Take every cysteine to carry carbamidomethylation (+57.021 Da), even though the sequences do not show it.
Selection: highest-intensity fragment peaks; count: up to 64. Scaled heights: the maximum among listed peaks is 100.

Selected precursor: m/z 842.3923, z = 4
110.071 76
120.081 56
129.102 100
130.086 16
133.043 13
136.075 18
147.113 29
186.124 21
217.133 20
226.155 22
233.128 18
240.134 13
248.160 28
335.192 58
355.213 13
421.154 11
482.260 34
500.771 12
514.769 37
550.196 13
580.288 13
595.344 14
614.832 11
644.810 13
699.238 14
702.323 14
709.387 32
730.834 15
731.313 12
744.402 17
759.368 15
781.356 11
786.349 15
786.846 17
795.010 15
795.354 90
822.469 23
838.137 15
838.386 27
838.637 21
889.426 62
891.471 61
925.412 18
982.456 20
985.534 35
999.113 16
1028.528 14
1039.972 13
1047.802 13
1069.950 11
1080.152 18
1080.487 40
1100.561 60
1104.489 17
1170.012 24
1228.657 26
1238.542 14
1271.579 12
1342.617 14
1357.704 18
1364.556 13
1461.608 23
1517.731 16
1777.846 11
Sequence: KPFGNSLFHMEDGEPYCEKDYINLFSTK [99%]
Monoisotopic mass: 3365.5373 Da
Precursor mass error: +0.8 ppm
Bonds covered: 22 of 27
Order not shown by the fragments: F3-L7, P15-Y16
Annotated peaks: 129.102 = y1-H2O; 795.354 = b14^2; 110.071 = imm H; 889.426 = y14^2; 891.471 = b8; 1100.561 = y9; 335.192 = y3; 120.081 = imm F; 1080.487 = y27^3 M+1; 514.769 = b9^2; 985.534 = y8; 482.260 = y4; 709.387 = y6; 147.113 = y1; 248.160 = y2; 838.386 = precursor-NH3^4 M+1; 1228.657 = y10; 1170.012 = y19^2; 822.469 = y7; 226.155 = b2; 838.637 = precursor-NH3^4 M+2; 982.456 = y16^2; 136.075 = imm Y; 1080.152 = y27^3; 1357.704 = y11; 925.412 = b16^2; 786.846 = b14-NH3^2; 744.402 = b7; 1104.489 = y18^2; 130.086 = y1-NH3; 1517.731 = y12; 730.834 = b13^2; 759.368 = y12^2; 838.137 = precursor-NH3^4; 786.349 = b14-H2O^2; 702.323 = b12^2; 595.344 = y5; 1028.528 = b9; 1238.542 = y20^2; 580.288 = b10^2; 1039.972 = y17^2; 644.810 = b11^2; 1047.802 = y26^3; 355.213 = b3-H2O; 133.043 = imm C(cam); 550.196 = internal-EPYC; 1271.579 = b11-NH3; 1777.846 = y14; 614.832 = y10^2; 1069.950 = b18^2; 421.154 = internal-PYC

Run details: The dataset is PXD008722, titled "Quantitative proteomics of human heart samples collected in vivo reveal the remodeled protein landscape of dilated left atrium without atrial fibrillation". Taxonomy: Homo sapiens. The sample: material: right atrium biopsy; clinical group: mitral valve regurgitation; fraction: 4. Digested with trypsin. Setup: Q Exactive, HCD.